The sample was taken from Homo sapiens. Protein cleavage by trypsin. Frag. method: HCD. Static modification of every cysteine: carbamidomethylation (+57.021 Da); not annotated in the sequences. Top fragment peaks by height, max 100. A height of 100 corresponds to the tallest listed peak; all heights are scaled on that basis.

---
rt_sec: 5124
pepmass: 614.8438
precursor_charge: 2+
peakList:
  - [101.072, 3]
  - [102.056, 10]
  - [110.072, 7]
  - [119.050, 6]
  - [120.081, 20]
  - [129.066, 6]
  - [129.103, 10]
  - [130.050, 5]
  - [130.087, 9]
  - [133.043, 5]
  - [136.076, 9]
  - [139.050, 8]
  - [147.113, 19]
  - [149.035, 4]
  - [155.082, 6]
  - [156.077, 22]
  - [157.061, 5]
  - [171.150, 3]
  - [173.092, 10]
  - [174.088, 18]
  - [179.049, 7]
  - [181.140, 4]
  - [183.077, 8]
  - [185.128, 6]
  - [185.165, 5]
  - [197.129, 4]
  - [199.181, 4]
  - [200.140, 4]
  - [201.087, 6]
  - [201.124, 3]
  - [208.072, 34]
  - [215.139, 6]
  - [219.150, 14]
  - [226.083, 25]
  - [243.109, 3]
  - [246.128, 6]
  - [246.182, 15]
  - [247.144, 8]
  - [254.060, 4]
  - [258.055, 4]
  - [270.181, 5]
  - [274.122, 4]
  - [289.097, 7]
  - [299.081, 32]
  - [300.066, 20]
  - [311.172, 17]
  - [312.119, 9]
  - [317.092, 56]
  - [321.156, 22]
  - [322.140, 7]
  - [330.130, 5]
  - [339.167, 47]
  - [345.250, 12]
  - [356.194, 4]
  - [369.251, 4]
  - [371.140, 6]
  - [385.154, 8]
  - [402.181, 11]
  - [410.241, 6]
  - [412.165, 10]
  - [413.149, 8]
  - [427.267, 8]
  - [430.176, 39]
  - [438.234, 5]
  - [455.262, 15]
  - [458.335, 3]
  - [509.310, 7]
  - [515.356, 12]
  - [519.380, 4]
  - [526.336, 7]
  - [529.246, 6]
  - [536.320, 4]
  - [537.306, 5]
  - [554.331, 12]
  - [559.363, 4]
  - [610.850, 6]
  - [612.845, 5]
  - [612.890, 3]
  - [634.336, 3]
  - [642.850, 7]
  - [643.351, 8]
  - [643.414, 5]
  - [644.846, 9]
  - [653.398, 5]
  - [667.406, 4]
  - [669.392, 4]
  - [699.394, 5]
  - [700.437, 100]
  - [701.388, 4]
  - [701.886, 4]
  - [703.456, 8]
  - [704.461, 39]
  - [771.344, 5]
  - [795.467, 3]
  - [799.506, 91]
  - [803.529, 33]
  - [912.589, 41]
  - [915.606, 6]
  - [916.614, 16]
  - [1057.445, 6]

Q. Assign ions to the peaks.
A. 147.113 -> y1 +K, 246.182 -> y2 +V, 345.250 -> y3 +V, 458.335 -> y4 +L, 515.356 -> y5 +G, 643.414 -> y6 +Q, 700.437 -> y7 +G, 799.506 -> y8 +V, 912.589 -> y9 +L, 157.061 -> b1 +[+42.0106]-N, 317.092 -> b2 +C, 430.176 -> b3 +L, 529.246 -> b4 +V, 771.344 -> b7 +GQG, 129.103 -> y1-H2O, 130.087 -> y1-NH3, 299.081 -> b2-H2O, 300.066 -> b2-NH3, 412.165 -> b3-H2O, 413.149 -> b3-NH3, 129.066 -> a1, 289.097 -> a2, 402.181 -> a3, 243.109 -> GQG internal, 246.128 -> CL-CO internal, 270.181 -> LVG internal, 274.122 -> CL internal, 356.194 -> GQGL internal, 369.251 -> GLVV internal, 101.072 -> Q immonium, 133.043 -> C(cam) immonium

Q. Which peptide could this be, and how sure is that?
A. [+42.0106]-NCLVGQGLVVK 99%

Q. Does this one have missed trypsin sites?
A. Missed sites: 0.

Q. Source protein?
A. High affinity nerve growth factor receptor (NTRK1, P04629), residues 655 to 665.